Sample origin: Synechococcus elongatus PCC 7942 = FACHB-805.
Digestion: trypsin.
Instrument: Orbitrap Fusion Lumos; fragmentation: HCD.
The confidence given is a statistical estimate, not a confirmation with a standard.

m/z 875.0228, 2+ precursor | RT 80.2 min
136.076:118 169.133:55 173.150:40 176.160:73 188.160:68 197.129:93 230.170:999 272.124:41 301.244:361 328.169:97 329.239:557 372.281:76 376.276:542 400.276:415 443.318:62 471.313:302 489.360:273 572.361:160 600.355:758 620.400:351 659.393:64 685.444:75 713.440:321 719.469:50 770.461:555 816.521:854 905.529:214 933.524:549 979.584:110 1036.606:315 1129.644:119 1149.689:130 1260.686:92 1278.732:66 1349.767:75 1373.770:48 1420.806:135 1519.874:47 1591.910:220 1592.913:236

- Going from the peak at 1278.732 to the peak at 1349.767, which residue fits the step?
  The step is 71.035; alanine (A) has residue mass 71.037 and matches it.

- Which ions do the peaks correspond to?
  376.276 y1+, 489.360 y2+, 620.400 y3+, 719.469 y4+, 816.521 y5+, 979.584 y6+, 1036.606 y7+, 1149.689 y8+, 1278.732 y9+, 1349.767 y10+, 1420.806 y11+, 329.239 b1+, 400.276 b2+, 471.313 b3+, 600.355 b4+, 713.440 b5+, 770.461 b6+, 933.524 b7+, 1129.644 b9+, 1260.686 b10+, 1373.770 b11+, 301.244 a1+, 372.281 a2+, 443.318 a3+, 572.361 a4+, 685.444 a5+, 905.529 a7+, 169.133 internal PV-CO, 197.129 internal PV, 272.124 internal AAE, 328.169 internal PVM, 136.076 Y immonium, 230.170 tag ion

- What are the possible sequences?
  1. [+229.1629]-VAAEIGYPVMIK[+229.1629] [99%]

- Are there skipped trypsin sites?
  Missed cleavages: none.

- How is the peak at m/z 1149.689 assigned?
  Assignment for m/z 1149.689: y8+, i.e. the last 8 residues (IGYPVMIK), charge 1+.